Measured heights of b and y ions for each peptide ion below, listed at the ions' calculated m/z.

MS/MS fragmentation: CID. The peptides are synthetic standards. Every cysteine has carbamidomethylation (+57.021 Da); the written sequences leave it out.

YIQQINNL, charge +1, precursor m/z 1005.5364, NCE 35
[
360.19   3 y3
405.21   15 b3
473.27   7 y4
533.27   34 b4
601.33   30 y5
646.36   100 b5
729.39   37 y6
760.40   35 b6
842.47   3 y7
874.44   70 b7
]

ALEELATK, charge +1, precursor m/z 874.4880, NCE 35
[
248.16   6 y2
314.17   19 b3
319.20   51 y3
432.28   77 y4
443.21   66 b4
556.30   74 b5
561.32   88 y5
627.33   100 b6
690.37   49 y6
728.38   66 b7
803.45   6 y7
]

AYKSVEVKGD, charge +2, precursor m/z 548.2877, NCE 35
[
191.07   7 y2
235.11   7 b2
319.16   31 y3
339.68   3 b6 2+
363.20   11 b3
389.21   2 b7 2+
418.23   40 y4
431.24   81 y8 2+
450.23   17 b4
453.26   4 b8 2+
481.77   20 b9 2+
512.77   19 y9 2+
646.34   30 y6
678.35   28 b6
733.37   100 y7
777.41   49 b7
861.47   24 y8
905.51   12 b8
]

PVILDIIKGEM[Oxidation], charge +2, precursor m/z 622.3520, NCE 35
[
197.13   23 b2
295.10   1 y2
297.15   1 y5 2+
310.21   44 b3
352.12   11 y3
353.69   1 y6 2+
411.21   1 y7 2+
423.30   22 b4
446.80   5 b8 2+
467.75   5 y8 2+
475.31   2 b9 2+
480.21   41 y4
524.29   3 y9 2+
538.32   34 b5
539.83   17 b10 2+
573.83   8 y10 2+
593.30   66 y5
651.41   25 b6
706.38   33 y6
764.49   24 b7
821.41   100 y7
892.59   15 b8
934.49   74 y8
949.61   2 b9
1047.58   77 y9
1078.65   27 b10
1146.64   4 y10
]

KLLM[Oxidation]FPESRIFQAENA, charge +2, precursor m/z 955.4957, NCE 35
[
333.14   2 y3
355.27   3 b3
404.18   2 y4
502.31   5 b4
532.24   5 y5
559.80   1 b9 2+
582.79   2 y10 2+
616.35   2 b10 2+
631.31   3 y11 2+
649.37   13 b5
679.30   5 y6
689.88   5 b11 2+
704.85   2 y12 2+
746.43   4 b6
753.91   31 b12 2+
789.43   34 b13 2+
792.39   3 y7
834.91   3 y14 2+
853.95   82 b14 2+
875.47   18 b7
891.45   10 y15 2+
910.97   100 b15 2+
948.49   3 y8
962.50   1 b8
1035.52   22 y9
1118.60   5 b9
1164.56   3 y10
1231.69   10 b10
1261.62   62 y11
1378.76   13 b11
1408.69   20 y12
1506.81   4 b12
1555.72   8 y13
1577.85   5 b13
1668.81   4 y14
1706.89   1 b14
1781.89   2 y15
]

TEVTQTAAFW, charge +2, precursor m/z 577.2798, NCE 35
[
205.10   62 y1
231.10   9 b2
330.17   9 b3
352.17   51 y2
423.20   35 y3
431.21   8 b4
494.24   28 y4
559.27   99 b5
595.29   56 y5
660.32   33 b6
723.35   5 y6
731.36   42 b7
802.39   49 b8
824.39   15 y7
923.46   3 y8
949.46   100 b9
]

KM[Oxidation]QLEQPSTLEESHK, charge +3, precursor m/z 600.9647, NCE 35
[
250.63   1 y4 2+
259.14   2 b4 2+
276.14   3 b2
284.17   1 y2
315.15   7 y5 2+
323.67   9 b5 2+
371.20   12 y3
387.69   9 b6 2+
404.20   5 b3
422.21   11 y7 2+
436.22   6 b7 2+
465.73   3 y8 2+
479.74   6 b8 2+
500.25   16 y4
514.26   100 y9 2+
517.28   11 b4
530.26   2 b9 2+
578.29   13 y10 2+
586.80   3 b10 2+
629.29   43 y5
642.81   12 y11 2+
646.32   26 b5
651.32   1 b11 2+
699.35   55 y12 2+
715.85   3 b12 2+
742.37   20 y6
759.36   3 b13 2+
763.38   8 y13 2+
774.38   58 b6
827.89   23 b14 2+
836.90   49 y14 2+
843.42   27 y7
930.45   12 y8
958.47   6 b8
1027.51   42 y9
1059.51   2 b9
1155.56   1 y10
1172.60   1 b10
]

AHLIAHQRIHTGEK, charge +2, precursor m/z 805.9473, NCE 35
[
276.16   3 y2
322.19   56 b3
333.18   12 y3
434.22   38 y4
435.27   31 b4
506.31   25 b5
553.30   9 y9 2+
571.28   38 y5
588.82   6 y10 2+
589.34   19 b10 2+
643.37   25 b6
645.36   9 y11 2+
684.37   12 y6
701.90   31 y12 2+
732.89   100 b13 2+
770.43   12 y13 2+
771.43   22 b7
840.47   31 y7
927.53   19 b8
968.53   25 y8
1040.61   47 b9
1105.59   47 y9
1176.62   47 y10
1177.67   50 b10
1278.72   6 b11
1289.71   25 y11
1402.79   12 y12
]

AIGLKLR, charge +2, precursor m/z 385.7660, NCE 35
[
175.12   10 y1
185.13   14 b2
242.15   9 b3
288.20   8 y2
293.71   76 y5 2+
298.71   2 b6 2+
350.25   24 y6 2+
355.23   4 b4
416.30   20 y3
529.38   6 y4
586.40   100 y5
596.41   2 b6
]

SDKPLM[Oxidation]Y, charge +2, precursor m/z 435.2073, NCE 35
[
182.08   57 y1
203.07   17 b2
329.12   19 y2
331.16   9 b3
344.67   40 b6 2+
391.69   1 y6 2+
428.21   2 b4
539.25   35 y4
541.30   18 b5
667.35   38 y5
688.33   100 b6
782.38   2 y6
]

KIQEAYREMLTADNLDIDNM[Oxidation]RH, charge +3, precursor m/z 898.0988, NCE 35
[
285.67   4 b5 2+
312.18   9 y2
370.24   2 b3
401.19   11 y6 2+
458.70   5 y7 2+
459.21   5 y3
499.29   5 b4
509.77   18 b8 2+
515.24   11 y8 2+
570.32   4 b5
572.26   14 y9 2+
573.26   27 y4
575.29   11 b9 2+
629.78   21 y10 2+
631.83   20 b10 2+
665.30   4 y11 2+
682.36   20 b11 2+
688.28   32 y5
715.82   25 y12 2+
717.87   25 b12 2+
733.39   4 b6
772.36   7 y13 2+
775.39   70 b13 2+
801.37   52 y6
832.41   36 b14 2+
837.88   7 y14 2+
888.95   100 b15 2+
889.49   64 b7
916.39   36 y7
946.46   79 b16 2+
980.45   7 y16 2+
1003.01   21 b17 2+
1018.53   11 b8
1029.48   18 y8
1060.52   59 b18 2+
1061.99   16 y17 2+
1097.50   20 y18 2+
1117.54   9 b19 2+
1143.52   21 y9
1149.57   12 b9
1162.03   11 y19 2+
1191.06   5 b20 2+
1226.06   23 y20 2+
1258.55   11 y10
1262.66   18 b10
1269.11   34 b21 2+
1282.60   32 y21 2+
1329.59   9 y11
1363.70   7 b11
1430.63   7 y12
1434.74   5 b12
1543.72   4 y13
1549.77   11 b13
]

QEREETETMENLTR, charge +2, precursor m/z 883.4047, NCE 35
[
503.29   40 y4
632.34   7 y5
672.29   20 b5
754.85   100 y12 2+
763.38   13 y6
819.38   33 y13 2+
864.42   53 y7
902.39   20 b7
993.47   7 y8
1003.43   7 b8
1094.51   53 y9
1223.56   20 y10
1263.52   27 b10
1352.60   20 y11
1591.69   13 b13
]